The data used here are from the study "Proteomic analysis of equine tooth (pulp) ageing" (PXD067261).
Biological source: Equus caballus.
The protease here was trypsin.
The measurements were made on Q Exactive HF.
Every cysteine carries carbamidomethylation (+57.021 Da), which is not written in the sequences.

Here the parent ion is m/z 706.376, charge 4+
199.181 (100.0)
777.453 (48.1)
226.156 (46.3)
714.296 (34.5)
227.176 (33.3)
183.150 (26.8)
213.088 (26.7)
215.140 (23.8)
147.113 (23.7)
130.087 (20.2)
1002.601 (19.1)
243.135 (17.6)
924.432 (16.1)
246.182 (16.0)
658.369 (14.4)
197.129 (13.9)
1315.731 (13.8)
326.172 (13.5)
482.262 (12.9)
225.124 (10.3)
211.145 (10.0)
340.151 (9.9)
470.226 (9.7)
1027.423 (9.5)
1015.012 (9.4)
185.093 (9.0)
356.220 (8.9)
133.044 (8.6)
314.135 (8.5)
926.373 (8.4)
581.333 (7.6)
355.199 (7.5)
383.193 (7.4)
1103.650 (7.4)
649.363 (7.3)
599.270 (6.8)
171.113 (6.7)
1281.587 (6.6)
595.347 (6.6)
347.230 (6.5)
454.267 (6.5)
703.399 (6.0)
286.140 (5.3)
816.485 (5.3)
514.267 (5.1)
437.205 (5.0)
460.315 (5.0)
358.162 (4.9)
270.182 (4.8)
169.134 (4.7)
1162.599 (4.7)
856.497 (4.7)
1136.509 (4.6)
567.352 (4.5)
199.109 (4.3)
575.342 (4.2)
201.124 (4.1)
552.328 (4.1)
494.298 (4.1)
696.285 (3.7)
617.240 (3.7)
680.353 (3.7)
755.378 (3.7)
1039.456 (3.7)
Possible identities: {"LLELDPLPKEDEDPDTPKPVSFTVK": 0.99}
Mods: none; Elemental formula: C128H204N28O43; Calculated monoisotopic mass: 2821.4637 Da; Share of listed intensity explained: 80%; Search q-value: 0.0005; Order not shown by the fragments: L4-L7, P8-D13, P14-D15, P17-K18, P19-V20
Assignments:
- 199.181: a2
- 777.453: y7
- 226.156: internal PK
- 714.296: internal PKEDED
- 227.176: b2
- 183.150: internal PL-CO
- 213.088: internal DP
- 215.140: internal LE-CO
- 147.113: y1
- 130.087: y1-NH3
- 1002.601: y9
- 243.135: internal LE
- 246.182: y2
- 658.369: y12++
- 197.129: internal PV
- 1315.731: y12
- 326.172: internal LDP
- 225.124: internal LE-H2O
- 211.145: internal PL
- 340.151: internal ELD-H2O
- 470.226: internal PKED
- 1015.012: y18++
- 185.093: internal DP-CO
- 356.220: b3
- 314.135: internal PDT
- 581.333: y5
- 355.199: internal PKE
- 1103.650: y10
- 649.363: y12-H2O++
- 599.270: internal PKEDE
- 171.113: internal TP-CO
- 347.230: y3
- 358.162: internal ELD
- 169.134: internal PV-CO
- 199.109: internal TP
- 201.124: internal TV
- 552.328: y10++
- 494.298: y4